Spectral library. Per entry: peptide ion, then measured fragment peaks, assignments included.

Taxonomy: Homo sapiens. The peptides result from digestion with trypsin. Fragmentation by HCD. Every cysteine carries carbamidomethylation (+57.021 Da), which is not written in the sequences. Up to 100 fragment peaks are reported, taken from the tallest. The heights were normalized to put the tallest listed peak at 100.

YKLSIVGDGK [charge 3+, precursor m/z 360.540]
[110.0724,3]
[120.0818,3]
[129.0942,2]
[129.1034,44] [y1-H2O]
[130.0874,13] [y1-NH3]
[136.0769,19] [Imm-Y]
[141.1036,2]
[143.1190,1]
[147.1140,21] [y1]
[155.1192,2]
[157.0620,2]
[157.0985,2] [int(VG)]
[173.0573,2] [int(GD)]
[173.1297,3] [int(LS-CO)]
[175.1203,2]
[183.1149,2] [int(LS-H2O)]
[185.1663,2]
[186.1252,12] [y2-H2O]
[187.1093,5] [y2-NH3]
[187.1461,1]
[197.1663,3]
[201.1253,26] [int(LS)]
[203.0675,2]
[204.1168,3]
[204.1361,89] [y2]
[229.1208,1]
[237.1366,2]
[238.1302,11] [y5 2+]
[246.1550,2]
[247.1464,2]
[252.1732,6]
[253.0959,2]
[257.6737,1]
[260.1982,1]
[266.6809,6]
[270.1840,6] [int(IVG)]
[272.1267,2] [int(VGD)]
[275.1410,2] [b2-NH3]
[280.1856,9]
[280.6805,7]
[283.1430,3]
[289.1916,14]
[292.1682,12] [b2]
[296.1990,2] [int(LSI-H2O)]
[297.1579,12]
[301.1539,5] [y3-H2O]
[314.2107,2] [int(LSI)]
[316.7125,2]
[319.1635,11] [y3]
[320.6740,1]
[326.7142,2]
[328.1895,1]
[329.1495,1] [int(VGDG)]
[329.2212,6] [int(KLS)]
[338.2479,2]
[339.2054,7]
[340.1649,1]
[342.0222,2]
[343.1690,1]
[343.2031,12]
[344.1654,5]
[357.2158,14] [int(SIVG)]
[358.1758,12] [y4-H2O]
[376.1858,100] [y4]
[379.2023,1]
[384.2273,2]
[387.2423,5] [b3-H2O]
[388.2380,2]
[397.2820,1]
[405.2522,7] [b3]
[407.2425,2]
[411.2652,1]
[414.3141,2]
[424.2946,1]
[425.2704,2]
[425.7586,2]
[426.7554,2]
[427.7441,2]
[429.2517,5]
[442.3059,7] [int(KLSI)]
[452.2893,6]
[456.2863,2]
[457.2464,14] [y5-H2O]
[470.3021,12]
[473.3141,8]
[474.2761,7] [b4-H2O]
[475.2551,59] [y5]
[482.3085,7]
[484.2634,2]
[492.2861,18] [b4]
[506.1472,1]
[528.3193,2]
[546.3306,5]
[570.3346,2] [y6-H2O]
[577.3746,4] [a5]
[578.3698,2]
[587.3613,7] [b5-H2O]
[588.3510,2]
[605.3707,24] [b5]
[652.4167,6]
How sure: 0.90

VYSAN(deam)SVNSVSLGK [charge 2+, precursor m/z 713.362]
[112.1274,1]
[128.0819,2]
[129.1020,2] [y1-H2O]
[131.0815,4] [int(SA-CO)]
[136.0754,56] [Imm-Y]
[136.0851,3]
[147.4622,2]
[155.3242,2]
[158.0915,2]
[159.0764,4] [int(SA)]
[175.0712,2]
[186.1263,2]
[204.1339,12] [y2]
[223.1073,2] [int(YS-CO)]
[235.1436,100] [a2]
[251.1015,9] [int(YS)]
[263.1383,44] [b2]
[283.1413,2]
[284.0089,5]
[304.1266,3]
[305.9895,3]
[313.0240,16]
[317.2169,3] [y3]
[332.1603,16] [b3-H2O]
[350.1706,16] [b3]
[353.2162,2]
[375.2032,3]
[403.1967,9] [b4-H2O]
[404.2485,24] [y4]
[436.2484,3]
[454.2663,4]
[472.2785,3]
[494.7549,2] [y10-NH3 2+]
[496.9916,4]
[503.3181,5] [y5]
[535.3238,4]
[538.7783,9] [y11 2+]
[553.3368,2]
[571.8099,3]
[573.2947,3] [y12-H2O 2+]
[583.3025,3]
[590.3500,5] [y6]
[654.8282,3] [y13-H2O 2+]
[663.8322,3] [y13 2+]
[695.3788,34]
[704.3950,21] [y7]
[803.4565,17] [y8]
[890.4982,19] [y9]
[1005.5193,67] [y10]
[1076.5527,35] [y11]
[1145.5709,3] [y12-H2O]
[1146.5615,4] [y12-NH3]
[1163.5865,79] [y12]
[1286.9515,3]
[1322.9619,3]
[1328.3729,3]
How sure: 0.99

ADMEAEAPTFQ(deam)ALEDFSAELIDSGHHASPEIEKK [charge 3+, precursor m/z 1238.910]
[120.0815,7] [Imm-F]
[129.1030,11] [y1-H2O]
[201.0808,11]
[201.0907,9]
[234.1380,12]
[234.1500,6]
[258.1011,6]
[261.0829,19]
[261.0970,10]
[272.1162,11]
[275.1997,8]
[318.1031,16]
[328.1565,7]
[330.1207,8]
[332.1181,20]
[347.1627,8]
[365.1754,11]
[369.1303,8]
[376.1072,15]
[376.1771,7]
[383.1460,8]
[387.1409,14]
[404.2401,6]
[419.1487,6]
[429.1327,8]
[446.2501,8]
[447.1431,33]
[461.1575,8]
[473.1580,12]
[474.2226,25]
[478.2568,12]
[498.1707,7]
[516.1808,6]
[517.3221,10]
[518.1786,26]
[544.2015,6]
[545.2670,28]
[546.2610,6]
[576.1840,7]
[589.2233,9]
[629.2177,9] [b6-H2O]
[630.3558,7]
[647.2294,31] [b6]
[658.3509,13]
[660.3336,6] [y12 2+]
[673.2455,6]
[680.3208,7]
[700.2562,6] [b7-H2O]
[718.2659,13] [b7]
[729.3903,9]
[743.4243,34] [y6]
[778.4758,7]
[787.3951,7]
[830.4551,27] [y7]
[872.4928,11]
[891.5577,7]
[901.4915,20] [y8]
[902.4099,14]
[1038.5485,25] [y9]
[1048.0238,9] [y19 2+]
[1051.5266,8]
[1068.6106,7]
[1106.0359,9]
[1170.5562,7]
[1175.6172,10] [y10]
[1221.6019,8]
[1226.5969,6] [y22 2+]
[1227.0972,15] [y22 2+ iso1]
[1230.1152,9]
[1262.1132,7] [y23 2+]
[1262.6136,22] [y23 2+ iso1]
[1318.1310,16] [y24-NH3 2+]
[1319.6600,38] [y12]
[1400.1711,11] [y25 2+]
[1417.6614,6] [y13-NH3]
[1426.1676,6]
[1434.6840,21] [y13]
[1435.6830,22] [y13 iso1]
[1450.6964,12] [y26 2+]
[1463.7968,9]
[1481.6935,6]
[1489.7286,8]
[1490.2213,22] [y27-H2O 2+]
[1498.7272,25]
[1499.2256,100] [y27 2+]
[1525.7349,7] [y28-H2O 2+]
[1534.7449,25] [y28 2+]
[1547.7675,18] [y14]
[1577.8352,6]
[1590.2539,8] [y29-H2O 2+]
[1599.2693,7] [y29 2+]
[1599.7480,7]
[1634.7684,6] [y30 2+]
[1660.8397,9] [y15]
[1661.8495,12] [y15 iso1]
[1789.9006,7] [y16]
[1790.9034,9] [y16 iso1]
[1861.9332,6]
[1947.9750,6] [y18]
[1948.9518,11]
How sure: 0.99

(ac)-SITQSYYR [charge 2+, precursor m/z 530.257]
[110.0712,3]
[119.0812,6]
[120.0807,19]
[129.0655,3]
[129.1018,7]
[130.0857,3]
[136.0754,45] [Imm-Y]
[142.1225,2]
[143.1173,3]
[147.1121,6]
[158.0923,3] [y1-NH3]
[159.1122,2]
[169.1331,3]
[171.1122,3]
[171.1487,9]
[173.0916,8]
[173.1285,5]
[175.1187,35] [y1]
[187.1437,32]
[193.0965,36]
[193.1126,2]
[195.0760,2]
[197.1278,14]
[199.1072,5]
[199.1439,6]
[201.0866,14]
[201.1229,7]
[212.1021,2] [int(TQ-H2O)]
[215.1383,21] [a2]
[221.0915,14]
[225.1019,2]
[225.1228,52] [b2-H2O]
[227.1017,7]
[228.1337,2]
[230.1133,20] [int(TQ)]
[233.0916,6] [int(SY-H2O)]
[243.1324,22] [b2]
[249.1233,3]
[251.1027,7] [int(SY)]
[262.1396,5]
[277.1164,2]
[278.1500,2]
[279.0954,2]
[284.1707,6]
[298.1750,2]
[300.1542,10]
[301.1304,3]
[313.2239,2]
[316.1857,3] [a3]
[321.1549,10] [y2-NH3]
[326.1697,18] [b3-H2O]
[329.1909,5]
[338.1817,16] [y2]
[344.1803,17] [b3]
[349.6660,8] [y5-H2O 2+]
[369.2224,2]
[370.1540,10]
[391.2303,19]
[399.2209,3]
[400.1886,3] [y6-H2O 2+]
[400.6842,5] [y6-NH3 2+]
[404.2557,3]
[409.1975,3] [y6 2+]
[417.2118,6]
[436.2153,2]
[442.2747,7]
[454.9723,3]
[456.7313,3] [y7-H2O 2+]
[482.3061,3]
[501.2445,18] [y3]
[512.7432,5]
[514.2972,9]
[516.3004,2]
[518.3121,2]
[521.2543,3] [precursor-H2O 2+]
[522.7763,6]
[535.2845,3]
[541.2614,6] [b5-H2O]
[555.3609,10]
[570.2604,5] [y4-H2O]
[588.2755,89] [y4]
[597.3339,2]
[613.3647,2]
[684.3920,5]
[698.3254,9] [y5-H2O]
[699.3077,18] [y5-NH3]
[714.4120,6]
[716.3340,66] [y5]
[716.4552,3]
[773.3537,3]
[776.3991,2]
[781.4551,17]
[799.3623,5]
[800.3807,13]
[805.4538,5]
[817.3813,100] [y6]
[843.4610,13]
[844.4523,7]
[871.4263,13]
[970.4945,6]
How sure: 0.99

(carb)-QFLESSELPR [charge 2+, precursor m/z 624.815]
[87.0561,3]
[87.1004,1]
[101.0716,16] [Imm-Q]
[102.0555,4] [Imm-E]
[110.0717,3]
[112.0876,3] [Imm-R-NH3]
[115.0871,4]
[120.0811,18] [Imm-F]
[127.0506,3]
[127.0868,3]
[129.0661,11]
[129.1024,24]
[130.0864,4]
[136.0758,4]
[143.1180,1]
[144.0768,33] [a1]
[147.1131,7]
[155.0450,1]
[157.0971,8]
[158.0925,2] [y1-NH3]
[159.0919,1]
[171.0768,2]
[172.0716,100] [b1]
[175.1192,11] [y1]
[181.0610,2]
[185.1647,2]
[187.0870,1]
[189.0871,1] [int(ES-CO)]
[197.1286,1]
[199.0711,3] [int(ES-H2O)]
[201.1236,1]
[210.0875,1]
[212.1396,1]
[215.1396,2] [int(LE-CO)]
[217.0822,4] [int(ES)]
[225.0430,4]
[226.1555,5]
[230.1296,3]
[231.1128,3]
[233.1646,7] [int(FL-CO)]
[234.4612,1]
[239.0941,5]
[243.1338,6] [int(LE)]
[244.1650,4]
[248.1397,2]
[255.1452,19] [y2-NH3]
[255.1702,1]
[256.0925,1]
[257.0920,8]
[258.1230,1]
[261.1590,5] [int(FL)]
[270.1802,5]
[272.1716,30] [y2]
[274.1188,29]
[276.1333,2]
[286.1047,2]
[291.1450,1] [a2]
[295.1036,1]
[302.1133,15] [b2-NH3]
[303.2032,3]
[319.1399,45] [b2]
[327.1668,6]
[330.1652,1] [int(LES)]
[355.1625,2]
[368.2290,3] [y3-NH3]
[372.1906,1] [int(FLE-H2O)]
[385.2560,16] [y3]
[387.2033,10]
[389.2147,4]
[390.2042,3] [int(FLE)]
[397.1346,1]
[415.1467,1]
[415.1985,5] [b3-NH3]
[416.2846,1]
[432.2227,5] [b3]
[487.3255,2]
[502.2982,1]
[514.2996,6] [y4]
[544.2372,1] [b4-NH3]
[594.3054,2]
[601.3306,12] [y5]
[634.3906,2]
[670.3535,2] [y6-H2O]
[688.3621,46] [y6]
[747.4694,1]
[799.3927,9] [y7-H2O]
[817.4039,46] [y7]
[827.4269,3]
[876.5085,3]
[930.4880,25] [y8]
[1059.5349,1]
[1077.5548,24] [y9]
How sure: 0.99